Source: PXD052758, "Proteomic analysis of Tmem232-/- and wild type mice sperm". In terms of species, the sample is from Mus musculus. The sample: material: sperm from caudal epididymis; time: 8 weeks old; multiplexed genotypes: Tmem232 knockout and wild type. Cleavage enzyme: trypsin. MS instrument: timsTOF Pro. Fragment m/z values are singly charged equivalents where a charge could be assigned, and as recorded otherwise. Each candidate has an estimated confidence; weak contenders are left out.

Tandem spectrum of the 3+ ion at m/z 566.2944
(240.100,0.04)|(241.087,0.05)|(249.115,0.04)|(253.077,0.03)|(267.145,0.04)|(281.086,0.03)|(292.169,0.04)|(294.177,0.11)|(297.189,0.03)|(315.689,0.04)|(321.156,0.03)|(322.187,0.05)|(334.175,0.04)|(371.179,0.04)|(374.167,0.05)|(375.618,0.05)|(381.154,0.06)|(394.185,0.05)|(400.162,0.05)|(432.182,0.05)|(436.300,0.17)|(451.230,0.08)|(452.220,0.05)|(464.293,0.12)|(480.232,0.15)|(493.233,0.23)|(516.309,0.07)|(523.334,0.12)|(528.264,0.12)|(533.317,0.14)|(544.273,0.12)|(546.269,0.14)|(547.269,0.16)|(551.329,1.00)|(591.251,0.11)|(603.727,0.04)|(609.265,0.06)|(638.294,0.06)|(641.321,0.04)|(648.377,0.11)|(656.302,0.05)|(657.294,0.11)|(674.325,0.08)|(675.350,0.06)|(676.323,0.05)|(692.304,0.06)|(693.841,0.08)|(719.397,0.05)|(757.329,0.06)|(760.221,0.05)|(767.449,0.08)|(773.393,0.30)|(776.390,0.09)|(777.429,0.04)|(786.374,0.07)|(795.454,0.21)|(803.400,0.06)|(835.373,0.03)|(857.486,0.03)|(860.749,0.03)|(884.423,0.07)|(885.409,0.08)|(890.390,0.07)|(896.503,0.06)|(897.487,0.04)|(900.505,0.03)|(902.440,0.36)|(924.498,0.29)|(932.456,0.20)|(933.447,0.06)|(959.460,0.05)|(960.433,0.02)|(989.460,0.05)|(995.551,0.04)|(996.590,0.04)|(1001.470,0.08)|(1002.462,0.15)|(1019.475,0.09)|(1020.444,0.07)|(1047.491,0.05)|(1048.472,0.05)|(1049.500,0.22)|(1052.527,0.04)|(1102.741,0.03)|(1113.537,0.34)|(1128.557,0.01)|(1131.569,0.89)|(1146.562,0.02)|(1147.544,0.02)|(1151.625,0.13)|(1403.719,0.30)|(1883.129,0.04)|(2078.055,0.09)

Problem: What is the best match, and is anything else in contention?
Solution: RPPLSPFEVQHDFK
Estimated probability: 99%
Close rivals: none close

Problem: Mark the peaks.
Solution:
mz,ion
551.329,b5
902.440,y7
773.393,y6
1403.719,b12
924.498,b8
1049.500,y8
795.454,b7
533.317,b5-H2O
546.269,y4
1151.625,b10
528.264,y4-H2O
523.334,a5
464.293,b4
648.377,b6
294.177,y2
657.294,y5-NH3
885.409,y7-NH3
674.325,y5
693.841,b12-NH3 2+
884.423,y7-H2O
896.503,a8
381.154,int(QHD)
400.162,int(HDF)
777.429,b7-H2O
315.689,b6-H2O 2+
1146.562,y9
1128.557,y9-H2O

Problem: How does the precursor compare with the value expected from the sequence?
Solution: We calculate m/z 566.2984, so the error is -7.0 ppm.

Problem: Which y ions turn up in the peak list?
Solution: y2, y4, y5, y6, y7, y8 and y9.

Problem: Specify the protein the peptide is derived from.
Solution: WD repeat-containing protein 64 (Wdr64, Q9D565), residues 966 to 979.